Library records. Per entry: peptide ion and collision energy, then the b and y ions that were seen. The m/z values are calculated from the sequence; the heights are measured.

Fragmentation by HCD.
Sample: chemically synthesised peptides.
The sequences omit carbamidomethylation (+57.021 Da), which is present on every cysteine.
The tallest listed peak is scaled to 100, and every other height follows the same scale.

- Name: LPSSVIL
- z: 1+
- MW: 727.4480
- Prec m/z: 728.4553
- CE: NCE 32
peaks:
484.28 100% <b5+>
385.21 37% <b4+>
597.36 31% <b6+>
298.18 27% <b3+>
211.14 21% <b2+>
615.37 17% <y6+>
245.19 10% <y2+>
//

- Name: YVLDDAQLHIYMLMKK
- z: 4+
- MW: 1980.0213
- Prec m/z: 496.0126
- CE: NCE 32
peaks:
803.41 100% <y13++>
745.90 43% <y12++>
263.14 33% <b2+>
688.38 30% <y11++>
147.11 25% <y1+>
813.44 18% <y6+>
1063.58 16% <y8+>
275.21 15% <y2+>
406.25 15% <y3+>
926.52 15% <y7+>
588.84 11% <y9++>
650.37 11% <y5+>
859.95 11% <y14++>
519.33 10% <y4+>
652.86 8% <y10++>
532.29 7% <y8++>
1176.66 5% <y9+>
573.64 3% <y14+++>
355.20 2% <y8+++>
//

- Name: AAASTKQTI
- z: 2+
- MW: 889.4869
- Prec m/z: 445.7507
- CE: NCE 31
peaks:
143.08 100% <b2+>
677.38 29% <y6+>
748.42 29% <y7+>
132.10 21% <y1+>
489.30 17% <y4+>
590.35 17% <y5+>
214.12 15% <b3+>
233.15 12% <y2+>
658.35 10% <b7+>
361.21 8% <y3+>
759.40 8% <b8+>
819.46 5% <y8+>
301.15 2% <b4+>
402.20 2% <b5+>
530.29 2% <b6+>
339.20 1% <y6++>
//

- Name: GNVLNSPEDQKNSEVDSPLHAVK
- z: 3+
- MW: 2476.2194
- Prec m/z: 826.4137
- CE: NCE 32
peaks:
172.07 100% <b2+>
271.14 94% <b3+>
946.97 60% <y17++>
1047.51 42% <y19++>
751.45 36% <y7+>
990.49 34% <y18++>
1104.05 30% <y20++>
866.47 27% <y8+>
965.54 22% <y9+>
664.41 21% <y6+>
1295.66 18% <y12+>
454.28 17% <y4+>
1181.62 16% <y11+>
317.22 13% <y3+>
384.22 12% <b4+>
833.92 10% <y15++>
776.41 9% <y14++>
1094.58 9% <y10+>
147.11 8% <y1+>
585.30 6% <b6+>
1423.75 6% <y13+>
246.18 5% <y2+>
498.27 4% <b5+>
1153.58 4% <y21++>
898.44 3% <y16++>
1666.84 3% <y15+>
332.71 2% <y6++>
376.23 2% <y7++>
811.39 2% <b8+>
1054.48 2% <b10+>
1551.81 2% <y14+>
1012.48 1% <b19++>
//

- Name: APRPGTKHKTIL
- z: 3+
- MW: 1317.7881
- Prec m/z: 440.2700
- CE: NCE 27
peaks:
594.35 100% <b11++>
132.10 41% <y1+>
537.81 41% <b10++>
306.20 35% <y5++>
487.29 35% <b9++>
611.39 29% <y5+>
624.38 29% <y11++>
708.42 29% <b7+>
245.19 12% <y2+>
354.71 12% <b7++>
474.33 12% <y4+>
325.20 6% <b3+>
//

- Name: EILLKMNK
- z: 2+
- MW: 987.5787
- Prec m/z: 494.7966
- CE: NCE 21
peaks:
746.46 100% <y6+>
243.13 56% <b2+>
373.73 42% <y6++>
633.38 42% <y5+>
520.29 32% <y4+>
430.28 24% <y7++>
356.22 19% <b3+>
392.20 19% <y3+>
147.11 11% <y1+>
728.44 9% <b6+>
842.48 8% <b7+>
469.30 6% <b4+>
261.16 5% <y2+>
317.19 3% <y5++>
597.40 2% <b5+>
//

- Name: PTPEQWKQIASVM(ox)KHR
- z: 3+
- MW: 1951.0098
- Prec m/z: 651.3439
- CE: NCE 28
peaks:
877.46 100% <y14++>
199.11 30% <b2+>
175.12 12% <y1+>
844.45 12% <y7+>
764.41 10% <y12++>
773.41 10% <y6+>
927.99 10% <y15++>
828.94 8% <y13++>
957.53 8% <y8+>
312.18 5% <y2+>
543.30 5% <y9++>
587.31 5% <y4+>
607.35 5% <y10++>
700.39 5% <y11++>
1085.59 5% <y9+>
739.34 2% <b6+>
867.44 2% <b7+>
//

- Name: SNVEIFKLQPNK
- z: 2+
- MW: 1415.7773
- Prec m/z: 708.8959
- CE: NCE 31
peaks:
202.08 100% <b2+>
358.21 70% <y3+>
874.51 52% <y7+>
430.19 37% <b4+>
301.15 35% <b3+>
1116.64 35% <y9+>
987.60 32% <y8+>
727.45 20% <y6+>
599.35 18% <y5+>
608.36 17% <y10++>
1059.58 16% <b9+>
931.52 13% <b8+>
543.28 12% <b5+>
558.82 11% <y9++>
261.16 10% <y2+>
486.27 9% <y4+>
1215.71 9% <y10+>
147.11 6% <y1+>
494.30 5% <y8++>
665.38 4% <y11++>
690.35 4% <b6+>
437.76 2% <y7++>
818.44 2% <b7+>
1270.68 1% <b11+>
//

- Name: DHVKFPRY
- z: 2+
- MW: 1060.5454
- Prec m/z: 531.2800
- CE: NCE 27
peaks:
253.09 100% <b2+>
710.40 92% <y5+>
473.77 66% <y7++>
809.47 66% <y6+>
352.16 49% <b3+>
582.30 41% <y4+>
435.24 16% <y3+>
440.74 12% <b7++>
182.08 7% <y1+>
480.26 5% <b4+>
627.32 5% <b5+>
405.24 2% <y6++>
//

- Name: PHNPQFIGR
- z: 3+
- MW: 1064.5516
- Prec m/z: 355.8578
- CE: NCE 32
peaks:
235.12 100% <b2+>
175.12 54% <y1+>
349.16 51% <b3+>
492.29 51% <y4+>
345.22 50% <y3+>
232.14 33% <y2+>
223.61 10% <b4++>
620.35 6% <y5+>
574.27 5% <b5+>
//

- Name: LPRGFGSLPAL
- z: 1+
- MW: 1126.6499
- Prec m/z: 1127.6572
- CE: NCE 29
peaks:
1014.57 100% <y10+>
917.52 47% <y9+>
828.47 24% <b8+>
367.25 22% <b3+>
996.56 16% <b10+>
300.19 13% <y3+>
715.39 9% <b7+>
761.42 4% <y8+>
211.14 3% <b2+>
413.28 3% <y4+>
424.27 3% <b4+>
628.36 3% <b6+>
//

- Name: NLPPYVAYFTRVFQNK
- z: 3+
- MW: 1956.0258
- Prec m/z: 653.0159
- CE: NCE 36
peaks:
865.46 100% <y14++>
816.93 91% <y13++>
1273.67 82% <y10+>
1202.63 61% <y9+>
686.87 58% <y11++>
147.11 52% <y1+>
1039.57 47% <y8+>
768.40 44% <y12++>
228.13 40% <b2+>
637.34 38% <y10++>
261.16 37% <y2+>
325.19 31% <b3+>
892.50 28% <y7+>
536.28 18% <y4+>
195.11 8% <y3++>
601.82 8% <y9++>
791.45 8% <y6+>
1535.80 8% <y12+>
520.29 6% <y8++>
//

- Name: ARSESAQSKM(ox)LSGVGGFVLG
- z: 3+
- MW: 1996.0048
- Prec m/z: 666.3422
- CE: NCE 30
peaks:
855.42 100% <b17++>
781.88 90% <b16++>
189.12 88% <y2+>
904.95 51% <b18++>
730.35 41% <b7+>
841.92 31% <y17++>
724.86 24% <b14++>
602.29 21% <b6+>
675.33 18% <b13++>
817.38 18% <b8+>
444.22 12% <b4+>
753.37 11% <b15++>
603.30 10% <b11++>
531.25 7% <b5+>
945.47 7% <b9+>
228.15 6% <b2+>
288.19 6% <y3+>
646.82 6% <b12++>
1092.51 4% <b10+>
1205.59 4% <b11+>
301.65 2% <b6++>
315.18 2% <b3+>
365.68 2% <b7++>
546.76 2% <b10++>
1448.72 2% <b14+>
//

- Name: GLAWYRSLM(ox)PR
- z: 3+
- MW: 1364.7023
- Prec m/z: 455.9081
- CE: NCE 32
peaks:
598.31 100% <y9++>
562.79 43% <y8++>
171.11 29% <b2+>
469.75 26% <y7++>
272.17 7% <y2+>
175.12 6% <y1+>
242.15 4% <b3+>
619.32 4% <y5+>
388.22 3% <y6++>
//